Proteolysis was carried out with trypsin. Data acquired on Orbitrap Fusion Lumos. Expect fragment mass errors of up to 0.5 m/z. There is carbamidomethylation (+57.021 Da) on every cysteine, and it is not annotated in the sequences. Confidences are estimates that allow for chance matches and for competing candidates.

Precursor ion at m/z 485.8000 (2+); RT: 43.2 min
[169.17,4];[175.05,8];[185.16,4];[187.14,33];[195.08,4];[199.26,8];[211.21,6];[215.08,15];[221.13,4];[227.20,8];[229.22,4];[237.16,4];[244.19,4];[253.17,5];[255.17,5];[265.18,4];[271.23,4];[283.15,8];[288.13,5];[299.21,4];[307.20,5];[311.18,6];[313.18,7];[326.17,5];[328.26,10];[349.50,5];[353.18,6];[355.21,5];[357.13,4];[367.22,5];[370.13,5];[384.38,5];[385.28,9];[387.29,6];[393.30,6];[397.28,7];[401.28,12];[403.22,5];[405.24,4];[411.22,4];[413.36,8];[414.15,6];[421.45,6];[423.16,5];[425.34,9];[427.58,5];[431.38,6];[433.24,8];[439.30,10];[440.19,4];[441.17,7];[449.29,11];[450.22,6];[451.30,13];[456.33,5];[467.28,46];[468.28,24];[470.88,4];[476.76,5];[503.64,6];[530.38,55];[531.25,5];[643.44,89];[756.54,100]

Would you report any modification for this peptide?
Nope.

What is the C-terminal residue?
R = arginine.

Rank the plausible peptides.
DVILELLR [99%]

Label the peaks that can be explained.
- 175.05: y1
- 187.14: a2
- 215.08: b2
- 271.23: y2-17
- 288.13: y2
- 328.26: b3
- 401.28: y3
- 530.38: y4
- 531.25: y4 13C
- 643.44: y5
- 756.54: y6